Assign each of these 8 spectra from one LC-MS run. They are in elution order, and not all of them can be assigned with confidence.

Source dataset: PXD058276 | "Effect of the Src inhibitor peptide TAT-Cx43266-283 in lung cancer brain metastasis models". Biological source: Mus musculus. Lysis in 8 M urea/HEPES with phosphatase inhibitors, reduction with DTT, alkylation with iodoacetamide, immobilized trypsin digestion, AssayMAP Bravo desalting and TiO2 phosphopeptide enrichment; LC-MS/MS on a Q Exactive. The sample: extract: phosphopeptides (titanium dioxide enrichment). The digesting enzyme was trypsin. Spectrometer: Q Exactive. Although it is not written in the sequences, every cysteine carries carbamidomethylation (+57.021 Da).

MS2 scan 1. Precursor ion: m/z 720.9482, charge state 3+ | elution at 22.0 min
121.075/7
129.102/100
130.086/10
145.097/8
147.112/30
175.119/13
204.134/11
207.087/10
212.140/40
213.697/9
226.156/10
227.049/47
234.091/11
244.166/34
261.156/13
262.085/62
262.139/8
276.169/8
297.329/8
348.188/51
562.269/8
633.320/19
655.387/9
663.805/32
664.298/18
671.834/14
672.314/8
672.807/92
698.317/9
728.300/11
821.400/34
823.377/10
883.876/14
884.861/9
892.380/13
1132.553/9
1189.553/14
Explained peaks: 147.11 -> y1, 204.13 -> y2, 261.16 -> y3, 348.19 -> y4, 633.32 -> y7, 821.40 -> y9, 1189.55 -> y13, 663.81 -> y14^2, 262.09 -> b2, 129.10 -> y1-H2O, 130.09 -> y1-NH3, 698.32 -> y15-H3PO4^2, 234.09 -> a2
Plausible peptides: {"TCSSMTS(+79.97)HGSSHTSGVESGGK": "weak, 40%", "TCSS(+79.97)MTSHGSSHTSGVESGGK": "very weak, 25%", "TCS(+79.97)SMTSHGSSHTSGVESGGK": "very weak, 25%"}
Too few site-determining ions to place the modification firmly.

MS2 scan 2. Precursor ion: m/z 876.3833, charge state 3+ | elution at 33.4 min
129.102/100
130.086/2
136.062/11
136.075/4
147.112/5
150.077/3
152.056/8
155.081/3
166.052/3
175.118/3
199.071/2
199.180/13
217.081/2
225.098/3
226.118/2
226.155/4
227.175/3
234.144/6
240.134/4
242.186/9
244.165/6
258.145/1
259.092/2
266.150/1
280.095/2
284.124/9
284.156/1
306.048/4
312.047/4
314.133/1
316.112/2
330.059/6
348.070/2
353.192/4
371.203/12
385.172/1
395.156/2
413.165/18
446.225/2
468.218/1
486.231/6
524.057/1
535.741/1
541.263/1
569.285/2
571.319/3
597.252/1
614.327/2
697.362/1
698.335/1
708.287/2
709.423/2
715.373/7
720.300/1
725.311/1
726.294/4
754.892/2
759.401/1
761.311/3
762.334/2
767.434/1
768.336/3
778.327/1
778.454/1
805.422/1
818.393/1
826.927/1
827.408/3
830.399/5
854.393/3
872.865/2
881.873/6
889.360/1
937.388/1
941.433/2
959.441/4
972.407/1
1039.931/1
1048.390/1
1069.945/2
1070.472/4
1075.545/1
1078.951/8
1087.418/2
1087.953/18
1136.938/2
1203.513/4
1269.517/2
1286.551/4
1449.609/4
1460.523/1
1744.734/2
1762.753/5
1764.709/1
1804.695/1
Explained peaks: 147.11 -> y1, 234.14 -> y2, 371.20 -> y3, 486.23 -> y4, 614.33 -> y5, 715.37 -> y6, 830.40 -> y7, 959.44 -> y8, 1203.51 -> y10, 1136.94 -> y19^2, 227.18 -> b2, 767.43 -> b7, 129.10 -> y1-H2O, 130.09 -> y1-NH3, 353.19 -> y3-H2O, 468.22 -> y4-H2O, 697.36 -> y6-H2O, 941.43 -> y8-H2O, 1070.47 -> y9-H2O, 535.74 -> y9-H2O^2, 1286.55 -> y11-H3PO4, 1449.61 -> y12-H3PO4, 725.31 -> y12-H3PO4^2, 1762.75 -> y15-H3PO4, 881.87 -> y15-H3PO4^2, 1087.95 -> y19-H3PO4^2, 199.18 -> a2, 284.12 -> int. PGE, 314.13 -> int. EPS, 316.11 -> int. GEE, 413.17 -> int. PGEE, 597.25 -> int. PGEEPS, 136.08 -> Imm-Y
Plausible peptides: {"LLKPGEEPSEYT(+79.97)DEEDTKDHSK": "strong, 95%"}
Modifications: phosphorylation on T12

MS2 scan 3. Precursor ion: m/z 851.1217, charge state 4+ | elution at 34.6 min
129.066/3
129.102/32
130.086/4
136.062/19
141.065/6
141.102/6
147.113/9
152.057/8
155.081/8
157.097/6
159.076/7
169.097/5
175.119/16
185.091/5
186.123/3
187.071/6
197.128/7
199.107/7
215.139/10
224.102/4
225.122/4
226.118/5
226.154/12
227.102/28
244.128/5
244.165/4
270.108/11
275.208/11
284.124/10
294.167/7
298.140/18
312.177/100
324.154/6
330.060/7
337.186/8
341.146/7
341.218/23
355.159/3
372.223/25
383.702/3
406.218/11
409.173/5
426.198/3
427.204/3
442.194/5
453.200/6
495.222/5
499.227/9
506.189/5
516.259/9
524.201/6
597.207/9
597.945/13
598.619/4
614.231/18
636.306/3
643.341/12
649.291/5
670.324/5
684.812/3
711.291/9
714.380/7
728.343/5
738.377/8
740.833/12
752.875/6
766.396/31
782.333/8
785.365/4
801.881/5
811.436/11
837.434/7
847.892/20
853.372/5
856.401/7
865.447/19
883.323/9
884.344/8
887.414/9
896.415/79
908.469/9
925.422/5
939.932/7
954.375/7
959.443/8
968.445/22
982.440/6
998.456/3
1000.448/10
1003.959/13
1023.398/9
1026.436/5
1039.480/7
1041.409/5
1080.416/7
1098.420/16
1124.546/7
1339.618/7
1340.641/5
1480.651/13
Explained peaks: 175.12 -> y1, 312.18 -> y2, 427.20 -> y3, 766.40 -> y6, 383.70 -> y6^2, 837.43 -> y7, 908.47 -> y8, 1124.55 -> y10, 1339.62 -> y13, 670.32 -> y13^2, 847.89 -> y16^2, 896.42 -> y17^2, 597.95 -> y17^3, 939.93 -> y18^2, 968.45 -> y19^2, 1003.96 -> y20^2, 1039.48 -> y21^2, 186.12 -> b2, 614.23 -> b5, 711.29 -> b6, 883.32 -> b8, 954.38 -> b9, 1041.41 -> b10, 1098.42 -> b11, 294.17 -> y2-H2O, 887.41 -> y17-H2O^2, 959.44 -> y19-H2O^2, 169.10 -> b2-NH3, 516.26 -> b5-H3PO4, 597.21 -> b5-NH3, 785.37 -> b8-H3PO4, 856.40 -> b9-H3PO4, 1023.40 -> b10-H2O, 1000.45 -> b11-H3PO4, 1080.42 -> b11-H2O, 649.29 -> b14-H3PO4^2, 684.81 -> b15-H3PO4^2, 129.07 -> int. AG, 141.07 -> int. AS-H2O, 155.08 -> int. PG, 157.10 -> int. SP-CO, 159.08 -> int. AS, 185.09 -> int. SP, 187.07 -> int. DA, 199.11 -> int. PE-CO, 227.10 -> int. PE, 244.13 -> int. KD, 270.11 -> int. PGD, 284.12 -> int. GPE, 298.14 -> int. PEA, 324.15 -> int. PPE, 341.15 -> int. PGDA, 355.16 -> int. GPEA, 426.20 -> int. PEAAG, 453.20 -> int. PPEE
Plausible peptides: {"KGS(+79.97)FNPGDASGPEAAGSPPEEGGTSEAAPNKDHR": "very strong, 99%"}
Modifications: phosphorylation on S3

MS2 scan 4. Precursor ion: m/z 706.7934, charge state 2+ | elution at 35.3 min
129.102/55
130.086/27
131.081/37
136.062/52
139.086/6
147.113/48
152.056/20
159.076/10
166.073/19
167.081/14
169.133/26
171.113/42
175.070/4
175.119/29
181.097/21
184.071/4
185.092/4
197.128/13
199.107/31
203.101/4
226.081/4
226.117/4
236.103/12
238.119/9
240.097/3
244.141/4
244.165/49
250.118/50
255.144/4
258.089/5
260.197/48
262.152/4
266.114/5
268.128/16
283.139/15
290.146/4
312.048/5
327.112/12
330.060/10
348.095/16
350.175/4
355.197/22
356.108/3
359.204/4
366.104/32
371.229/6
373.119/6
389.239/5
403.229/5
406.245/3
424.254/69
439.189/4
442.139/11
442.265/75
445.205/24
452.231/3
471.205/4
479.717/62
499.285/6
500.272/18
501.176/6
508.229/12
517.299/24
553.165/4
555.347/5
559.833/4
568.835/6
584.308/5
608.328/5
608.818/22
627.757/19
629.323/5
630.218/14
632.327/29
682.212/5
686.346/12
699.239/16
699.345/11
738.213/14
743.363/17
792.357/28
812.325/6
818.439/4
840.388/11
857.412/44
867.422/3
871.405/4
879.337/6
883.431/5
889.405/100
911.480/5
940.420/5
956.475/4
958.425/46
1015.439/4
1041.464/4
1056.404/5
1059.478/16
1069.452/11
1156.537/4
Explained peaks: 147.11 -> y1, 260.20 -> y2, 389.24 -> y3, 517.30 -> y4, 632.33 -> y5, 792.36 -> y6, 889.41 -> y7, 445.21 -> y7^2, 1056.40 -> y8, 627.76 -> y10^2, 159.08 -> b2, 129.10 -> y1-H2O, 130.09 -> y1-NH3, 371.23 -> y3-H2O, 499.29 -> y4-H2O, 500.27 -> y4-NH3, 871.41 -> y7-H2O, 958.43 -> y8-H3PO4, 479.72 -> y8-H3PO4^2, 1059.48 -> y9-H3PO4, 1156.54 -> y10-H3PO4, 238.12 -> b3-H2O, 131.08 -> a2, 348.10 -> int. PTS(+79.97)-H2O, 366.10 -> int. PTS(+79.97), 373.12 -> int. PCD, 501.18 -> int. PCDQ, 630.22 -> int. PCDQE, 738.21 -> int. PTS(+79.97)PCD
Plausible peptides: {"SAPTS(+79.97)PCDQELK": "very strong, 99%"}
Modifications: phosphorylation on S5

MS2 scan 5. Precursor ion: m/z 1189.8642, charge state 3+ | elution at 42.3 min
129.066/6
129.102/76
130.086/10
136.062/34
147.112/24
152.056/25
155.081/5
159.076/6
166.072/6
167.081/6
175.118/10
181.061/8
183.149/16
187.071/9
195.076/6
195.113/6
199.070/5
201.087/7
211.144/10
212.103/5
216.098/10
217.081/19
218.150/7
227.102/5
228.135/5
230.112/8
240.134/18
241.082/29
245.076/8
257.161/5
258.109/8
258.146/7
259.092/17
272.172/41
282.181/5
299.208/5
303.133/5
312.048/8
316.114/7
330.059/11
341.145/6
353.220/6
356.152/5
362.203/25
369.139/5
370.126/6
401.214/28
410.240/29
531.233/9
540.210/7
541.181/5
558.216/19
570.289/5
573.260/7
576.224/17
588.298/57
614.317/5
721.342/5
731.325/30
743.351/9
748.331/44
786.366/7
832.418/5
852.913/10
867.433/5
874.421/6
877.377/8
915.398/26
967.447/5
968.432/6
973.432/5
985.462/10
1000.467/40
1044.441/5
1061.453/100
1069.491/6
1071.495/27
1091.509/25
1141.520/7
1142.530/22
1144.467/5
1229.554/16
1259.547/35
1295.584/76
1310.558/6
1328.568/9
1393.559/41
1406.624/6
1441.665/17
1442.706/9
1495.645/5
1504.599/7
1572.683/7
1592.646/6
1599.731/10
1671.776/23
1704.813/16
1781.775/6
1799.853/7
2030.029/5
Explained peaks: 147.11 -> y1, 362.20 -> y3, 588.30 -> y5, 748.33 -> y6, 877.38 -> y7, 1061.45 -> y9, 531.23 -> y9^2, 1259.55 -> y11, 614.32 -> b6, 743.35 -> b7, 915.40 -> b9, 1071.50 -> b11, 1142.53 -> b12, 1229.55 -> b13, 1572.68 -> b16, 1671.78 -> b17, 1799.85 -> b18, 129.10 -> y1-H2O, 130.09 -> y1-NH3, 257.16 -> y2-H2O, 258.15 -> y2-NH3, 570.29 -> y5-H2O, 1044.44 -> y9-NH3, 1328.57 -> y12-H3PO4, 1441.67 -> y13-H3PO4, 721.34 -> y13-H3PO4^2, 1592.65 -> y14-H2O, 1599.73 -> y15-H3PO4, 211.14 -> b2-NH3, 212.10 -> int. ASA-H2O, 228.14 -> int. GVA, 230.11 -> int. ASA, 258.11 -> int. EGA, 316.11 -> int. EEG
Plausible peptides: {"KVEEGAEGDGVASNTQVQASALS(+79.97)PTPSECPESQK": "very strong, 99%"}
Modifications: phosphorylation on S23

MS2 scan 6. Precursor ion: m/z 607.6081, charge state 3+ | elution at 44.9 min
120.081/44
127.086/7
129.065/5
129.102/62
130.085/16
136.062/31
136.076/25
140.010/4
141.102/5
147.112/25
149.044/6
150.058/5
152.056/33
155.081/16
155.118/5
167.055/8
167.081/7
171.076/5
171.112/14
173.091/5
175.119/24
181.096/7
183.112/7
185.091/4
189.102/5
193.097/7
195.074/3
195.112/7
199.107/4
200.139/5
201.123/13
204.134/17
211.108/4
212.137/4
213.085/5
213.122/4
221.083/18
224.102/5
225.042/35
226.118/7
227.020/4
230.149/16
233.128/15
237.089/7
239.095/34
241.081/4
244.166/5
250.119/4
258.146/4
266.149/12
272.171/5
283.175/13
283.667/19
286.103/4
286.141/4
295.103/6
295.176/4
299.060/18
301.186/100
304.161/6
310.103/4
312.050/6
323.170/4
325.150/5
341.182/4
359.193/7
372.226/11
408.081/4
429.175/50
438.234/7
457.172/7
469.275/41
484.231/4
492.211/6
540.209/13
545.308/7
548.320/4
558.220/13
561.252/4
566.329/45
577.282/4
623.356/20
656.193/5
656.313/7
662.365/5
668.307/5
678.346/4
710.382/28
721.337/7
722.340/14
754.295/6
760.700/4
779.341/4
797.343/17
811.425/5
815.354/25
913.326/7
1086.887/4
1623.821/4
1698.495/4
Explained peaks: 147.11 -> y1, 204.13 -> y2, 301.19 -> y3, 372.23 -> y4, 469.28 -> y5, 566.33 -> y6, 283.67 -> y6^2, 623.36 -> y7, 710.38 -> y8, 811.43 -> y9, 241.08 -> b2, 408.08 -> b3, 656.19 -> b5, 913.33 -> b7, 457.17 -> b7^2, 129.10 -> y1-H2O, 130.09 -> y1-NH3, 283.18 -> y3-H2O, 310.10 -> b3-H3PO4, 558.22 -> b5-H3PO4, 815.35 -> b7-H3PO4, 213.09 -> a2, 226.12 -> int. APG, 266.15 -> int. PPA, 286.14 -> int. PTS, 323.17 -> int. GPPA, 341.18 -> int. TKE-H2O, 359.19 -> int. TKE, 120.08 -> Imm-F
Plausible peptides: {"(-17.03)-QES(+79.97)FTKEPTSGPPAPGK": "very strong, 98%"}
Modifications: cyclisation to pyroglutamate on the N-terminus and phosphorylation on S3

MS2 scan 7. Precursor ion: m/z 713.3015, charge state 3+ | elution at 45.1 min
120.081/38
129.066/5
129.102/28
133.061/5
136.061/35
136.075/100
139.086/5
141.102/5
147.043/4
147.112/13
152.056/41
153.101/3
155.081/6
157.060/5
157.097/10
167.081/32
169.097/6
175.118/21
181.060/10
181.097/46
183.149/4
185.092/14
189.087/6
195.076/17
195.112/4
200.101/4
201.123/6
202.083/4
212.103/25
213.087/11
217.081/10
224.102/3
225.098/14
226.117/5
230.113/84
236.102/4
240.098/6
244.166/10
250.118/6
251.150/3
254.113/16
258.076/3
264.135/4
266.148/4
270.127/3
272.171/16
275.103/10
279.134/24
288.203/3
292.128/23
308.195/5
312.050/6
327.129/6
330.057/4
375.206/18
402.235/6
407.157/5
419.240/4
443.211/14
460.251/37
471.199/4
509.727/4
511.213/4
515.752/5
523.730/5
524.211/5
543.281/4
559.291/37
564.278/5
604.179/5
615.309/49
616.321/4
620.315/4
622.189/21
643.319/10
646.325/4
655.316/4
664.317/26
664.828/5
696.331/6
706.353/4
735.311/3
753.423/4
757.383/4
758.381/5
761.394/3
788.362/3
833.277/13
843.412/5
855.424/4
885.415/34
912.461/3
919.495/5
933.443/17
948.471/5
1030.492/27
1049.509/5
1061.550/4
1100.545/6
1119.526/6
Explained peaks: 147.11 -> y1, 375.21 -> y3, 559.29 -> y5, 788.36 -> y7, 885.42 -> y8, 443.21 -> y8^2, 1119.53 -> y10, 225.10 -> b2, 622.19 -> b5, 833.28 -> b7, 129.10 -> y1-H2O, 524.21 -> b5-H3PO4, 604.18 -> b5-H2O, 735.31 -> b7-H3PO4, 120.08 -> Imm-F
Plausible peptides: {"SHS(+79.97)TEPNVSSFPNDPSPMK": "moderate, 75%", "S(+79.97)HSTEPNVSSFPNDPSPMK": "very weak, 15%", "SHST(+79.97)EPNVSSFPNDPSPMK": "very weak, 10%"}
Too few site-determining ions to place the modification firmly.

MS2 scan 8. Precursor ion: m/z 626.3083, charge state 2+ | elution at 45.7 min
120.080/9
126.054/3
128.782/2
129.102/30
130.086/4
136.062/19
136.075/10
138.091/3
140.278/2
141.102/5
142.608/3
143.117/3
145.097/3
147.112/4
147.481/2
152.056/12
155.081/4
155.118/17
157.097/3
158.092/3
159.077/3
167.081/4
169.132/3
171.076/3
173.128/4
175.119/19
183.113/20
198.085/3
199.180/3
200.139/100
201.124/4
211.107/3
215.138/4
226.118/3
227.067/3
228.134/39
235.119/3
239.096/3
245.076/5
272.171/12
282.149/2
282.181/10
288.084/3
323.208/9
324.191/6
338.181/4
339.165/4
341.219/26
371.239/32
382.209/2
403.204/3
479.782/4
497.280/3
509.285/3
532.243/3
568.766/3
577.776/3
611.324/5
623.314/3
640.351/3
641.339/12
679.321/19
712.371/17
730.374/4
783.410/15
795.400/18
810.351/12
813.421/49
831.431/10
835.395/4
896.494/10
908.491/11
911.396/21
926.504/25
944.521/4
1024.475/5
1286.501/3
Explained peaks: 175.12 -> y1, 371.24 -> y3, 810.35 -> y7, 911.40 -> y8, 1024.48 -> y9, 228.13 -> b2, 341.22 -> b3, 158.09 -> y1-NH3, 641.34 -> y6-H3PO4, 712.37 -> y7-H3PO4, 813.42 -> y8-H3PO4, 926.50 -> y9-H3PO4, 211.11 -> b2-NH3, 323.21 -> b3-H2O, 324.19 -> b3-NH3, 783.41 -> b8-H3PO4, 200.14 -> a2, 215.14 -> int. LT
Plausible peptides: {"NLLTANSS(+79.97)PVR": "moderate, 75%", "NLLTANS(+79.97)SPVR": "very weak, 25%"}
Too few site-determining ions to place the modification firmly.